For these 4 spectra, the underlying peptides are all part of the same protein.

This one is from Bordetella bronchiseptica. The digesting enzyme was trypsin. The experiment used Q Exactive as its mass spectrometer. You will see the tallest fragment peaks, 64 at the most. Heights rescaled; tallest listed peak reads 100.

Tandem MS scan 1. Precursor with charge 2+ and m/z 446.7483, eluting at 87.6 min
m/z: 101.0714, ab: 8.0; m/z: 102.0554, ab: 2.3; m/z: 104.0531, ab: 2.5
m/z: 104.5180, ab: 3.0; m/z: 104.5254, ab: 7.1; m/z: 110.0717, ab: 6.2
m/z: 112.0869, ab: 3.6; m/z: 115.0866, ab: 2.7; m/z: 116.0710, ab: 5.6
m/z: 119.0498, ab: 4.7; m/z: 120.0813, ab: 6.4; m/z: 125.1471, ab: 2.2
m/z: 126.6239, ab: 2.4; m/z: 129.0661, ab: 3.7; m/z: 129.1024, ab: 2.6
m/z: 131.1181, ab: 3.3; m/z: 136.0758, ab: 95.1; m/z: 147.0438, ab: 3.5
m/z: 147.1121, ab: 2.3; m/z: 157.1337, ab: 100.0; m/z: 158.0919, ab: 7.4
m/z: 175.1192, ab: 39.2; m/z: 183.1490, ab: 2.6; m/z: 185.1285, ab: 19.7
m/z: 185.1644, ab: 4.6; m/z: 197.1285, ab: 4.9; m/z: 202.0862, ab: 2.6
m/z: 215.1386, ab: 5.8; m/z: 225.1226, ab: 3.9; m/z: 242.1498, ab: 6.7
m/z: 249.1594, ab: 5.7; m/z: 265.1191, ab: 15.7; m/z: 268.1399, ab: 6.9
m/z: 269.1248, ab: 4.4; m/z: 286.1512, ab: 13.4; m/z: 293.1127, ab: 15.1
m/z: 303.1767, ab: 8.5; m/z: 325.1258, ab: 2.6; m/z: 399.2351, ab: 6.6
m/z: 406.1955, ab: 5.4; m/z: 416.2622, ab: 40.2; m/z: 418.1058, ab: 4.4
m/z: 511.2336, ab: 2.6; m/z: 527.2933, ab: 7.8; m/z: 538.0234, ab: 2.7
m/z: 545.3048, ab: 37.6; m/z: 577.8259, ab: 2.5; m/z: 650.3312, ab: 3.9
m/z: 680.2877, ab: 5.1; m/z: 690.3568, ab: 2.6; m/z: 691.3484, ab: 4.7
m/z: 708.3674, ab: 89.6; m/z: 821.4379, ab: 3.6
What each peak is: y1 (175.1192); y2 (303.1767); y3 (416.2622); y4 (545.3048); y5 (708.3674); b2 (185.1285); y1-NH3 (158.0919); y2-NH3 (286.1512); y3-NH3 (399.2351); y4-H2O (527.2933); y5-H2O (690.3568); a2 (157.1337); internal-LQ (242.1498); internal-YE-CO (265.1191); internal-YE (293.1127); internal-LYE (406.1955); immonium Q (101.0714); immonium E (102.0554); immonium R-NH3 (112.0869); immonium Y (136.0758)
Best hit: ALYELQR [99%]

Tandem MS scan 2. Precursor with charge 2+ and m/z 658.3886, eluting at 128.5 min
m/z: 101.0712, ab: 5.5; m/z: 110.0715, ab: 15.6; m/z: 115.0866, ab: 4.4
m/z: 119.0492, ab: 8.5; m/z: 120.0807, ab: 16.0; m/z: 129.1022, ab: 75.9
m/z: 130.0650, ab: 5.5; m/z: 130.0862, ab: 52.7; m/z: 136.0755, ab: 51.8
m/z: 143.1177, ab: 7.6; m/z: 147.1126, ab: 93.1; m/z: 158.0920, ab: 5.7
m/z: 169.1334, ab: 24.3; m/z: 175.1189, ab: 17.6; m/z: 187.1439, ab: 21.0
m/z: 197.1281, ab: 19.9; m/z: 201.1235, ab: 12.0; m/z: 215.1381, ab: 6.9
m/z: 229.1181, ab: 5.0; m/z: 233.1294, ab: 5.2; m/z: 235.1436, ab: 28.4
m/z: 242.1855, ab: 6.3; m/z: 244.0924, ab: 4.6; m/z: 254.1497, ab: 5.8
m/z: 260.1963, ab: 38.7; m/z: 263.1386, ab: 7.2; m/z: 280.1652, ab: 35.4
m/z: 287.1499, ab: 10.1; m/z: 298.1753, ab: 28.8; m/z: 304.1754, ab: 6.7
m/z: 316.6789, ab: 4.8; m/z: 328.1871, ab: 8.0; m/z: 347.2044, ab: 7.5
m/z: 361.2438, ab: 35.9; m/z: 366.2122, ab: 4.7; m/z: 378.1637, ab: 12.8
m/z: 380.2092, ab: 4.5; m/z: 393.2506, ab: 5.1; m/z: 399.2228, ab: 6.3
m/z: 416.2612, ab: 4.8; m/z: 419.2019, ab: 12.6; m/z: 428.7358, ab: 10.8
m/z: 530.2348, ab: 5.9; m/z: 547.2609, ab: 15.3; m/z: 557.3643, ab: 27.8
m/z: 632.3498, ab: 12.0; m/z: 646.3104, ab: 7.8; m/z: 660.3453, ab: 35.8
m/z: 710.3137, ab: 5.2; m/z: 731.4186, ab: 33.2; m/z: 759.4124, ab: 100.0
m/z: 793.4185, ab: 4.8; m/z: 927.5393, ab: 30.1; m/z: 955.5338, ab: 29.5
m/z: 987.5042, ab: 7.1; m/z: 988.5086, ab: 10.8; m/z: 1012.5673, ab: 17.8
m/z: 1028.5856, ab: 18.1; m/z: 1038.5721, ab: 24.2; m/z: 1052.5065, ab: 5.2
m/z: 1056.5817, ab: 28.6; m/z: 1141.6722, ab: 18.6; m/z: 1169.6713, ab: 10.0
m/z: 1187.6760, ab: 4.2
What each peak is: y1 (147.1126); y2 (260.1963); y3 (361.2438); y5 (557.3643); b2 (304.1754); b3 (419.2019); b4 (547.2609); b5 (660.3453); b6 (759.4124); b6^2 (380.2092); b7^2 (428.7358); b8 (955.5338); b9 (1056.5817); b10 (1169.6713); y1-H2O (129.1022); y1-NH3 (130.0862); y2-H2O (242.1855); b2-NH3 (287.1499); b4-NH3 (530.2348); b9-H2O (1038.5721); a5 (632.3498); a6 (731.4186); a8 (927.5393); a9 (1028.5856); a10 (1141.6722); internal-VP-CO (169.1334); internal-TL-CO (187.1439); internal-VP (197.1281); internal-VT (201.1235); internal-TL (215.1381); internal-DQ (244.0924); internal-PVT-H2O (280.1652); internal-PVT (298.1753); immonium Q (101.0712); immonium F (120.0807)
Best hit: FRDQIVPVTLK [99%]

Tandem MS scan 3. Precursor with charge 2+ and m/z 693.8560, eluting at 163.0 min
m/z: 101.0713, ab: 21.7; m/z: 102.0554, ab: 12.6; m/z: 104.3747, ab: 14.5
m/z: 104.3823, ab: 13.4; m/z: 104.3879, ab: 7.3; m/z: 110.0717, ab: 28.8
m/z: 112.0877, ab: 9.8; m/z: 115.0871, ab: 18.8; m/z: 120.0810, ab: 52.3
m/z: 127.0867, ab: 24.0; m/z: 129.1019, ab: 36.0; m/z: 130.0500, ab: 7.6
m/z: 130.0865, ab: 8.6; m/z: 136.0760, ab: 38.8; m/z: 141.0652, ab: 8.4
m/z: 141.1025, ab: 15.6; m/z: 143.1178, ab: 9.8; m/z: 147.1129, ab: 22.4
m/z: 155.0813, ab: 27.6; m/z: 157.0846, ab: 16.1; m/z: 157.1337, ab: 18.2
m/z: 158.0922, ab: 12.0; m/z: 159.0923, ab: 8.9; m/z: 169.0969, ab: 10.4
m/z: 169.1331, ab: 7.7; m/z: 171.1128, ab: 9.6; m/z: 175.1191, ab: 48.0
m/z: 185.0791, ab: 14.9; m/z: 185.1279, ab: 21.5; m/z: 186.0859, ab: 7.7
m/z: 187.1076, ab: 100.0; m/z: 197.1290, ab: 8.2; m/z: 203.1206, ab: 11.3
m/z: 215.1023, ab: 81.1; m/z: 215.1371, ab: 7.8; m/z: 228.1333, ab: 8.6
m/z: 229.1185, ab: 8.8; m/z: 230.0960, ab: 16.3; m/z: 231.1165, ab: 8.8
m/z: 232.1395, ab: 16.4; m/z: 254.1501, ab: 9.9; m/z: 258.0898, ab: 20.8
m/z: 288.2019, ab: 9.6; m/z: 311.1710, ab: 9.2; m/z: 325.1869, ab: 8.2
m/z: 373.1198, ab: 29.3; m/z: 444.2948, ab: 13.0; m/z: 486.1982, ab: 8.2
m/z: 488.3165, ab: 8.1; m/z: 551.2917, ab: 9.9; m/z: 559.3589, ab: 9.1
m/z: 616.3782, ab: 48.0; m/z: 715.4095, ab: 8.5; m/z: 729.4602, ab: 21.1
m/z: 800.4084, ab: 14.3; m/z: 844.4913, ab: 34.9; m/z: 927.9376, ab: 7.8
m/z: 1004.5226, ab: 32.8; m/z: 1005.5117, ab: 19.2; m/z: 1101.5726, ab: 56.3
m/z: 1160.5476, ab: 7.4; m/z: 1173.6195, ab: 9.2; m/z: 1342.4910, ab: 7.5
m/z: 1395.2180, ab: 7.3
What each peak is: y1 (175.1191); y2 (288.2019); y4 (488.3165); y5 (559.3589); y6 (616.3782); y7 (729.4602); y8 (844.4913); y9 (1004.5226); y10 (1101.5726); y10^2 (551.2917); b2 (215.1023); y1-NH3 (158.0922); a2 (187.1076); internal-PC[Carbamidomethyl]D (373.1198); internal-PC[Carbamidomethyl]DL (486.1982); immonium R-NH3 (112.0877)
Best hit: DVAPC[Carbamidomethyl]DLGATVIR [99%]

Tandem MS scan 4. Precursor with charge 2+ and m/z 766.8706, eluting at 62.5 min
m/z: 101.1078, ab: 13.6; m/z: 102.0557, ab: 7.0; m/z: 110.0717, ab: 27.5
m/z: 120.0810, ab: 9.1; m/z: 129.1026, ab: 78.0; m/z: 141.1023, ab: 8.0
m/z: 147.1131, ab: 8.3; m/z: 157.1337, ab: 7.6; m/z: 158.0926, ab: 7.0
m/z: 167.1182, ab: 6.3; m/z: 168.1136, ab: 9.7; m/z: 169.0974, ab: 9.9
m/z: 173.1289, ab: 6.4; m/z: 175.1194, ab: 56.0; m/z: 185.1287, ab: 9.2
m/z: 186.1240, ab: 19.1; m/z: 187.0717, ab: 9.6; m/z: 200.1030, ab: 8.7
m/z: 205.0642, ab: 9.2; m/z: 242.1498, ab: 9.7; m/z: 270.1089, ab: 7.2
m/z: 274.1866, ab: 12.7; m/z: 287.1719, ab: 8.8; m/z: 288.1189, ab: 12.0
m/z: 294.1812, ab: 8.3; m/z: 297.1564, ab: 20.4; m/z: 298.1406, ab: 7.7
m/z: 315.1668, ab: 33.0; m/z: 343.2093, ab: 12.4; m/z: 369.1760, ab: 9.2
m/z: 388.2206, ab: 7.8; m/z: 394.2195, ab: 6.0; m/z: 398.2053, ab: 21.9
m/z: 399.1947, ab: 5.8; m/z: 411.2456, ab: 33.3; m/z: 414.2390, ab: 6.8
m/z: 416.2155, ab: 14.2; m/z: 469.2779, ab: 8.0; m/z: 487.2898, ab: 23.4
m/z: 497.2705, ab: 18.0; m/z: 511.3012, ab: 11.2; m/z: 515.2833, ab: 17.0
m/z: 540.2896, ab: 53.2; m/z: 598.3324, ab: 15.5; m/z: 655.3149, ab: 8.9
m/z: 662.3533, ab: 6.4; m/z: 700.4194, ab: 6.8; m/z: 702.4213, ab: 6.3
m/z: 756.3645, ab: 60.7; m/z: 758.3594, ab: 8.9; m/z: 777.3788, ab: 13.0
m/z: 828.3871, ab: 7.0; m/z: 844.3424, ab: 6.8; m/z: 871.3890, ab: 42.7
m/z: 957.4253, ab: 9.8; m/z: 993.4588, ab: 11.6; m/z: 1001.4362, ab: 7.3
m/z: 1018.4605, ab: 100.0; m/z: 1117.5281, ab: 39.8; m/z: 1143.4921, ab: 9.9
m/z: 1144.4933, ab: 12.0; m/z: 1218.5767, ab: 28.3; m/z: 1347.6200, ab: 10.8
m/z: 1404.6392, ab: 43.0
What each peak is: y1 (175.1194); y2 (274.1866); y3 (411.2456); y4 (540.2896); y5 (655.3149); y6 (756.3645); y7 (871.3890); y8 (1018.4605); y9 (1117.5281); y10 (1218.5767); y11 (1347.6200); y12 (1404.6392); b2 (186.1240); b3 (315.1668); b4 (416.2155); b5 (515.2833); b6 (662.3533); b7 (777.3788); b9 (993.4588); y1-NH3 (158.0926); y3-NH3 (394.2195); y8-NH3 (1001.4362); b2-H2O (168.1136); b2-NH3 (169.0974); b3-H2O (297.1564); b3-NH3 (298.1406); b4-H2O (398.2053); b5-H2O (497.2705); a1 (101.1078); a3 (287.1719); a4 (388.2206); a5 (487.2898); parent-NH3^2 (758.3594); internal-GE (187.0717); internal-GET-H2O (270.1089); internal-GET (288.1189); immonium E (102.0557); immonium H (110.0717); immonium F (120.0810)
Best hit: KGETVFDTDEHVR [99%]

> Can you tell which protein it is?
Acetyl-CoA C-acyltransferase (L490_3211, A0ABR4R9I9).

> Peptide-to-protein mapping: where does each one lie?
DVAPCDLGATVIR (23-35), FRDQIVPVTLK (195-205), KGETVFDTDEHVR (208-220), ALYELQR (362-368).

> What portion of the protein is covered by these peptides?
44 of 393 amino acid residues (11%).